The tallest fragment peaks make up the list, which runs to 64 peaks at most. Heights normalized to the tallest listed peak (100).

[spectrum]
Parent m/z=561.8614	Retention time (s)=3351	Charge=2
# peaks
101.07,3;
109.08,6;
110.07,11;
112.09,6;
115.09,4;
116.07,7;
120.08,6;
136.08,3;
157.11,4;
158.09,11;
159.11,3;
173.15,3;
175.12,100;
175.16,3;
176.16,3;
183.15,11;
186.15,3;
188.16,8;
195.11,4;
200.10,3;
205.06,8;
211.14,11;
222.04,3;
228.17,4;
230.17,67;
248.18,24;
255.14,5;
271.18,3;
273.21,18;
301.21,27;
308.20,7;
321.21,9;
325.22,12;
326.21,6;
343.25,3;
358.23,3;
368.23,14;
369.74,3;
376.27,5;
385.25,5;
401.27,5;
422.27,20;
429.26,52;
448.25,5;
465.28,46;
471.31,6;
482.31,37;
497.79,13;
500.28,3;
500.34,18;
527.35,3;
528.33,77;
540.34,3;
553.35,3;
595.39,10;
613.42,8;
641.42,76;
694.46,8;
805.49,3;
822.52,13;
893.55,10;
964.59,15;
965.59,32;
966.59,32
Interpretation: [+229.1629]-AQVLPPLR - high
Modified residues: a TMT 6/10/11-plex tag on the N-terminus | Calculated monoisotopic mass: 1121.7124 Da | Precursor mass error: -3.7 ppm | Matched intensity: 69% | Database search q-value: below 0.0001 | Source protein: Chaperone Ric-8A (Ric8a, Q3TIR3) | Residues: 353-360 | Order not fixed by the main ion series: P6-L7
Peak labels: 101.07 (immonium Q); 112.09 (immonium R-NH3); 157.11 (y1-H2O); 158.09 (y1-NH3); 175.12 (y1); 183.15 (internal LP-CO); 195.11 (internal PP); 211.14 (internal LP); 230.17 (whole tag); 271.18 (y2-NH3); 273.21 (a1); 301.21 (b1); 308.20 (internal LPP); 368.23 (y3-NH3); 385.25 (y3); 401.27 (a2); 429.26 (b2); 465.28 (y4-NH3); 482.31 (y4); 500.34 (a3); 528.33 (b3); 553.35 (precursor-NH3²⁺); 595.39 (y5); 613.42 (a4); 641.42 (b4); 694.46 (y6); 805.49 (y7-NH3); 822.52 (y7)

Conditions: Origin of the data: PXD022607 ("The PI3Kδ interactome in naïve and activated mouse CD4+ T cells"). The sample material stems from Mus musculus. Sample conditions: material: CD4+ T cell blasts; extract: streptavidin affinity purification; mixed: p110δ-AviTag vs control pull-down, unstimulated vs TCR-stimulated. Digested with trypsin. MS2 spectra: HCD, acquired on Q Exactive Plus.